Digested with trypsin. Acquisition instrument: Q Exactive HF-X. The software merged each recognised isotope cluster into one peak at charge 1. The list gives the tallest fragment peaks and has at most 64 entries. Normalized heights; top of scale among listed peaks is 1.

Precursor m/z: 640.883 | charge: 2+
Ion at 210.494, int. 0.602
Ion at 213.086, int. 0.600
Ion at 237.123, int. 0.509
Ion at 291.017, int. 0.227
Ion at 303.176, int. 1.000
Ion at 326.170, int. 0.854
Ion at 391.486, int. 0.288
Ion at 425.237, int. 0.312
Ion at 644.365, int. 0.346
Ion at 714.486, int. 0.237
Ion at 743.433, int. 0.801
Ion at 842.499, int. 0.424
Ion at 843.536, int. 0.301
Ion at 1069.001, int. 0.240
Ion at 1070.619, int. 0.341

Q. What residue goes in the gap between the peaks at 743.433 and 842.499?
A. Here the gap is 99.066, a match for valine (V) with its residue mass of 99.068.

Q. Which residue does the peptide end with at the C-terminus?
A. R, that is, arginine.

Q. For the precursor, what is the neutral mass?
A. Mass (neutral) 1279.751 Da, computed as (m/z − 1.00728) × 2.

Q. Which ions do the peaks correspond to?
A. 303.176: y2 +QR | 644.365: y5 +IID | 743.433: y6 +V | 842.499: y7 +V | 1070.619: y9 +DI | 326.170: b3 +IPD | 213.086: int. PD | 425.237: int. PDIV

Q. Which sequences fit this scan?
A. IPDIVVIIDQR (confidence 99%)

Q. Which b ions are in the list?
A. b3.

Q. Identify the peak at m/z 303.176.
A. m/z: 303.176 | Ion: y2 | Description: the last 2 residues (QR), charge 1+